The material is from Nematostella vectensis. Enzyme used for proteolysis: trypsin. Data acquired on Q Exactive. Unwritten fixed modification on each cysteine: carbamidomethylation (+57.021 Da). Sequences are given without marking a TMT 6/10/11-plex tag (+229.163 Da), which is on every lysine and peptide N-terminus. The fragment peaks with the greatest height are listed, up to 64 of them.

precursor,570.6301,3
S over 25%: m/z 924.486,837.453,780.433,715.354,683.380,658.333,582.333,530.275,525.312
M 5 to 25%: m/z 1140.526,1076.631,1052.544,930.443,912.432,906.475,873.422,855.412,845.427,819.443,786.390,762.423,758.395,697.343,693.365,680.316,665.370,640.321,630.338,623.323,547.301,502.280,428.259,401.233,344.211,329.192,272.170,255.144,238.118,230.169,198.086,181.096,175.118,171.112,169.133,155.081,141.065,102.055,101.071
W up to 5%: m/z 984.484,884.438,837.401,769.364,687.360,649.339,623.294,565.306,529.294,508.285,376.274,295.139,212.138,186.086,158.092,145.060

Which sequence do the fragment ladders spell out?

The precursor's neutral mass is 1708.868 Da, given m/z 570.6301 and charge 3+.

For the y series, read from the C-terminus and start from water plus a proton (19.018):
y1 175.118: +156.100 = R
y2 272.170: +97.052 = P
y3 329.192: +57.022 = G
y4 428.259: +99.067 = V
y5 525.312: +97.053 = P
y6 582.333: +57.021 = G
y7 683.380: +101.047 = T
y8 780.433: +97.053 = P
y9 837.453: +57.020 = G
y10 924.486: +87.033 = S
y 1052.544: +128.058 = a mass that would fit Q, or A + G
From the end of the y ladder to the whole peptide (MH+): 657.33 = a gap, not read here

Beginning at a proton (1.007), read the b ions from the N-terminus:
b1 344.211: +343.204 = N with the terminal +229.16
b2 401.233: +57.022 = G
b3 530.275: +129.042 = E
b4 658.333: +128.058 = Q
b5 715.354: +57.021 = G
b6 786.390: +71.036 = A
b7 873.422: +87.032 = S
b8 930.443: +57.021 = G

The matched peptide is NGEQGASGPTGPVGPR, calculated mass 1708.870 Da.

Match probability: 0.99
Peaks accounted for: {"101.07": "Q immonium", "102.06": "E immonium", "145.06": "SG internal", "155.08": "GP internal", "158.09": "y1-NH3", "175.12": "y1", "186.09": "QG internal", "230.17": "cleaved tag", "255.14": "y2-NH3", "272.17": "y2", "329.19": "y3", "344.21": "b1", "401.23": "b2", "428.26": "y4", "502.28": "a3", "508.29": "y5-NH3", "525.31": "y5", "530.28": "b3", "565.31": "y6-NH3", "582.33": "y6", "630.34": "a4", "640.32": "b4-H2O", "658.33": "b4", "665.37": "y7-H2O", "683.38": "y7", "687.36": "a5", "697.34": "b5-H2O", "715.35": "b5", "758.40": "a6", "762.42": "y8-H2O", "769.36": "b6-NH3", "780.43": "y8", "786.39": "b6", "819.44": "y9-H2O", "837.45": "y9", "845.43": "a7", "855.41": "b7-H2O", "873.42": "b7", "906.48": "y10-H2O", "912.43": "b8-H2O", "924.49": "y10", "930.44": "b8", "1052.54": "y12"}